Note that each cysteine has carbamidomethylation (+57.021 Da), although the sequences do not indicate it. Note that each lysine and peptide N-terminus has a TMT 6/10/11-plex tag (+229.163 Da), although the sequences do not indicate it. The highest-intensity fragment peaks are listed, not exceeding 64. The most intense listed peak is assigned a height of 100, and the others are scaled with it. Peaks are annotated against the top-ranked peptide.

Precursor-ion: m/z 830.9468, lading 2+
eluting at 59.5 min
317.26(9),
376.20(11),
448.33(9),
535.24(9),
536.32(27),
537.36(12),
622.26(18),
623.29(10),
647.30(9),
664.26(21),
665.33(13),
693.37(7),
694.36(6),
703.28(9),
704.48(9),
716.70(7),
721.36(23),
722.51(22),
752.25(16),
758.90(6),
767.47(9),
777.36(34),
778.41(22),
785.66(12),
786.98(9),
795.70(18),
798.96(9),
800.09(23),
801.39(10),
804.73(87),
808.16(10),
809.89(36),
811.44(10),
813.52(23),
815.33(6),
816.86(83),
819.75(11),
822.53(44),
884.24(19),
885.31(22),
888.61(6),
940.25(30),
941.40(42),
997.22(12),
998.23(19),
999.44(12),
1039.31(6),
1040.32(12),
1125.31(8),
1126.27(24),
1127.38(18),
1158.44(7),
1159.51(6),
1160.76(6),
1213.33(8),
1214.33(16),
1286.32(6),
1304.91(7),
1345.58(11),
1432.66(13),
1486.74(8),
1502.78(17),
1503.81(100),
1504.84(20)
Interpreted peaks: [(777.36, "y4"), (940.25, "y5"), (536.32, "y2"), (721.36, "b5"), (778.41, "y4 isotope"), (664.26, "y3"), (884.24, "b6"), (622.26, "b4"), (537.36, "y2 isotope"), (376.20, "y1"), (448.33, "b2"), (535.24, "b3"), (317.26, "b1"), (647.30, "y3-NH3"), (703.28, "b5-H2O"), (1125.31, "b8"), (1213.33, "y8"), (693.37, "a5"), (1039.31, "y6")]
Sequences that fit:
1. SMSSVYLQCK (confidence 99%)
Formula: C66[13C]8H123N15[15N]2O21S2; Calculated mass: 1659.8730 Da; Matched intensity: 25%; Cleavages seen: 9 of 9; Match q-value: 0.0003; Protein match: CUB and zona pellucida-like domain-containing protein 1 (CUZD1, Q86UP6); Observed mass: 1659.879 Da

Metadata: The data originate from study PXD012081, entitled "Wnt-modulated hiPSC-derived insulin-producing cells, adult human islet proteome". Organism of origin: Homo sapiens. Sample conditions: run type: fraction series; material: hiPSC-derived pancreatic endocrine cells and adult pancreatic islets (mixed in TMT pool); extract: basic pH reversed-phase peptide fraction. Proteins were subjected to digestion with trypsin. Fragmentation by CID; spectra measured on Orbitrap Fusion. MS2 resolution: low (0.5 m/z tolerance).